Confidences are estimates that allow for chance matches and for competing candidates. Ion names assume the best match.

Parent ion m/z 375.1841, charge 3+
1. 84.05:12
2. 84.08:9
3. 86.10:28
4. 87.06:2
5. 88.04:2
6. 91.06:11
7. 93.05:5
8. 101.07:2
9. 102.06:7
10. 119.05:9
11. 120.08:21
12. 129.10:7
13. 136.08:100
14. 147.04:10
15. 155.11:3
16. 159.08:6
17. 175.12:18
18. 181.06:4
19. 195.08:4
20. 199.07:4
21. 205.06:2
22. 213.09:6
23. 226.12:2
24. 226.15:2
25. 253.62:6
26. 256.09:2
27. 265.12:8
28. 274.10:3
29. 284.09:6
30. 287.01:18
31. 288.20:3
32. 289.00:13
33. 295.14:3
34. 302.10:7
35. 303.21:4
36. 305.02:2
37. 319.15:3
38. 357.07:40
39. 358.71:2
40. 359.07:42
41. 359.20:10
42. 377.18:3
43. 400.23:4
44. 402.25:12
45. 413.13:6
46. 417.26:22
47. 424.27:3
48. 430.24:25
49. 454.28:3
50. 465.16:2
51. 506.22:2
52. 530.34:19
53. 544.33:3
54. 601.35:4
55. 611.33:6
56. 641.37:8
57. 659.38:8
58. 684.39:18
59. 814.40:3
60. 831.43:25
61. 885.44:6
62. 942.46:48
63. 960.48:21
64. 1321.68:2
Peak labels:
m/z 84.05: Imm-E-H2O
m/z 84.08: Imm-K-NH3
m/z 86.10: Imm-L/I
m/z 87.06: Imm-N
m/z 102.06: Imm-E
m/z 136.08: Imm-Y
m/z 175.12: y(1)
m/z 265.12: a(2)
m/z 274.10: ED(+57.02)-CO internal
m/z 284.09: ED(+57.02)-H2O internal
m/z 302.10: ED(+57.02) internal
m/z 303.21: y(2)
m/z 400.23: y(3)-NH3
m/z 417.26: y(3)
m/z 465.16: b(3)
m/z 530.34: y(4)
m/z 641.37: y(5)-H2O
m/z 659.38: y(5)
m/z 814.40: y(6)-NH3
m/z 831.43: y(6)
m/z 942.46: y(7)-H2O
m/z 960.48: y(7)
Putative peptide: YED(+57.02)EINKR
Probability: 0.75
Other possibilities: another sequence or form, 0.25
Observed mass: 1122.530 Da

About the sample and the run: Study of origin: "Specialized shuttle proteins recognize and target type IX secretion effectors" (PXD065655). The biological material was derived from Flavobacterium johnsoniae. Sample details: strain: CJ1827 (streptomycin-resistant derivative of ATCC 17061); material: cell lysate; medium: Casitone Yeast Extract (CYE); extract: anti-GFP co-immunoprecipitation after DSSO cross-linking. Digestion protease: trypsin. The instrument used was Q Exactive Plus. These are deconvoluted peaks, so an ion of higher charge, the precursor included, can appear at its 1+ m/z.